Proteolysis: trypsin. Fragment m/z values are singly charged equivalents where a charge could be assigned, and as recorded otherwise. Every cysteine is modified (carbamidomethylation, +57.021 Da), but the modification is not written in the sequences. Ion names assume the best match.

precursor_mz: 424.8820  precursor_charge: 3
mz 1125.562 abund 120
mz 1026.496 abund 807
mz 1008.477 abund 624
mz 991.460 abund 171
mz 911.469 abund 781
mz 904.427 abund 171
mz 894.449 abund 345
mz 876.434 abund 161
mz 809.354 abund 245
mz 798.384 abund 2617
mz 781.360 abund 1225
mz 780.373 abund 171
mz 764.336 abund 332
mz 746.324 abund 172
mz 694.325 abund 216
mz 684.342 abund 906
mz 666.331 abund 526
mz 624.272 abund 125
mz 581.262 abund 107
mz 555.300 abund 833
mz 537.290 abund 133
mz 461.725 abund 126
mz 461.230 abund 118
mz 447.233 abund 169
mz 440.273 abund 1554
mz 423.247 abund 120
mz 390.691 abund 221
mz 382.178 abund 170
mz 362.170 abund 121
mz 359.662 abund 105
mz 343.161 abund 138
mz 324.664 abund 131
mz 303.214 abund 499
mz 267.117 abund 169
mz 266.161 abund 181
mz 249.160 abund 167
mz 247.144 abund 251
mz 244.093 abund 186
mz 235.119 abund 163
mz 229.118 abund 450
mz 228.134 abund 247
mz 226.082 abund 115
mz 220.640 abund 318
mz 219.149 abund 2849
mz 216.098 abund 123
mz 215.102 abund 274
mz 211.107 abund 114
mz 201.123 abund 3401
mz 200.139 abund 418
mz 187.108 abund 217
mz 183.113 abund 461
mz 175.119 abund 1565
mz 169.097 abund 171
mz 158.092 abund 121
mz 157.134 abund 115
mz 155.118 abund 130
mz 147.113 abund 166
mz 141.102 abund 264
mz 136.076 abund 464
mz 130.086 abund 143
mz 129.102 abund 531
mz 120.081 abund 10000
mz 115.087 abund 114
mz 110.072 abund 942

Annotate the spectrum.
mz,ion
110.072,imm. H
120.081,imm. F
158.092,y1-NH3
175.119,y1
187.108,internal VD-CO
200.139,internal LN-CO
201.123,internal DL-CO
215.102,internal VD
216.098,internal NE-CO
219.149,a2
220.640,y3++
226.082,internal NE-H2O
228.134,internal LN
229.118,internal DL
244.093,internal NE
247.144,b2
266.161,internal HK
303.214,y2
343.161,internal DLN
362.170,b3
390.691,y6-H2O++
423.247,y3-NH3
440.273,y3
447.233,y7-H2O++
537.290,y4-H2O
555.300,y4
666.331,y5-H2O
684.342,y5
780.373,y6-H2O
781.360,y6-NH3
798.384,y6
894.449,y7-NH3
911.469,y7
1008.477,y8-H2O
1026.496,y8
1125.562,y9

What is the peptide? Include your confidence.
FVDLNEDHKR
Match confidence: firm
Other contenders: n/a